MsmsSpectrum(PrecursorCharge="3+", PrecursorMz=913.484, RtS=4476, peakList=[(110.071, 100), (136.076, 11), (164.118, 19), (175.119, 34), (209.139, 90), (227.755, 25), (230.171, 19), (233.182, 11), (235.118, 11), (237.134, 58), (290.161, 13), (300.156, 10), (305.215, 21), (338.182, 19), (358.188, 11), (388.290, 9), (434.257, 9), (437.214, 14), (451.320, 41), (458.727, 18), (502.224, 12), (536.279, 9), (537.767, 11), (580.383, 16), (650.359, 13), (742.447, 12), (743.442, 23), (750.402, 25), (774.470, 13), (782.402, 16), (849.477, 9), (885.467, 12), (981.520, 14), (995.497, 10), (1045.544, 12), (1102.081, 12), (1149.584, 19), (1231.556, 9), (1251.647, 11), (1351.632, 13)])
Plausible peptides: {"HVAEVLEYTK(+304.21)DEQLESLFQR": "90%"}
Mods: a TMTpro tag on K10; Elemental formula: C116[13C]7H193N29[15N]2O39; Calculated monoisotopic mass: 2737.4247 Da; Bond coverage: 7 of 19; Species: Homo sapiens; Neutral mass: 2737.430 Da; Stretches of unproven order: H1-V2, A3-E4, E7-D11, E12-E15, S16-Q19
Labelled peaks:
175.119  y1
650.359  y5
1149.584  y9
1045.544  y14^2
1102.081  y15^2
1251.647  y18^2
237.134  b2
437.214  b4
536.279  b5
290.161  b3-H2O
209.139  a2
300.156  int(VAE)
110.071  Imm-H
136.076  Imm-Y
305.215  tag ion

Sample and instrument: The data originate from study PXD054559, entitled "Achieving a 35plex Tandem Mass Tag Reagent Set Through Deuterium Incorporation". Taxon: Homo sapiens. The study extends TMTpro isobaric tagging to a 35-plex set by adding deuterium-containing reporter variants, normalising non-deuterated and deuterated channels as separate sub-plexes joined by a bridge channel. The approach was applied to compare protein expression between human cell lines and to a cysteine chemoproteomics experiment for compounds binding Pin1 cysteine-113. Sample conditions: material: cells. The protease used was trypsin. Note that fragmentation was by HCD.